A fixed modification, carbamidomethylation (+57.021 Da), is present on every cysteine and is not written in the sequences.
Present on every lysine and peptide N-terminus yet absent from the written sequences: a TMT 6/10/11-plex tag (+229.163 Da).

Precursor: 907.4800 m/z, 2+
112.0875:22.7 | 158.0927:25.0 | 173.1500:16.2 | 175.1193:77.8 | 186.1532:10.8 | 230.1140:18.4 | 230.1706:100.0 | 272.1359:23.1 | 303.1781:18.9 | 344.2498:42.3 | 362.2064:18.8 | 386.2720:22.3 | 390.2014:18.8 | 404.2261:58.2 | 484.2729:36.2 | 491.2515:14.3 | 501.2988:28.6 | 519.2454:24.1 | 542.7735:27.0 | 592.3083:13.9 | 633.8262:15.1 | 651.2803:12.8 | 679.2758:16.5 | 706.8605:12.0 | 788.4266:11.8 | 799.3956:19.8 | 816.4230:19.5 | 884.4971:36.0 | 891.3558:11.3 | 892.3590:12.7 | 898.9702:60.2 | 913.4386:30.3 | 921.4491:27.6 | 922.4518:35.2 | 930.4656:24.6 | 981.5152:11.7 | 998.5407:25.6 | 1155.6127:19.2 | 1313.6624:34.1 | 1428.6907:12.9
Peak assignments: 112.09: R-17 immonium, 158.09: y1-17, 175.12: y1, 230.11: int. TQ, 230.17: whole tag, 272.14: y2-17, 386.27: b1, 484.27: b2-17, 501.30: b2, 542.77: b7^2, 592.31: b8^2, 633.83: b9-18^2, 706.86: b10^2, 788.43: a4, 799.40: b4-17, 816.42: b4, 884.50: y8, 898.97: p-17^2, 913.44: b5-17, 930.47: b5, 981.52: y9-17, 998.54: y9, 1313.66: y11, 1428.69: y12
Call: RDWENPGVTQLNR, high, 99%
Molecular formula: C75[13C]4H125N24[15N]O24
Monoisotopic mass: 1812.9434 Da
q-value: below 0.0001
Source protein: Beta-galactosidase (lacZ, P00722)
Location: 15-27
Protein's organism: Escherichia coli
Residues the ladder does not order: W3-E4, P6-G7, T9-Q10, L11-N12

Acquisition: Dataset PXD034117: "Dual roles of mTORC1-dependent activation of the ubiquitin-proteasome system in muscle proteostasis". Organism: Mus musculus. Conditions of this sample: material: skeletal muscle. enzyme=trypsin. MS used: Q Exactive HF.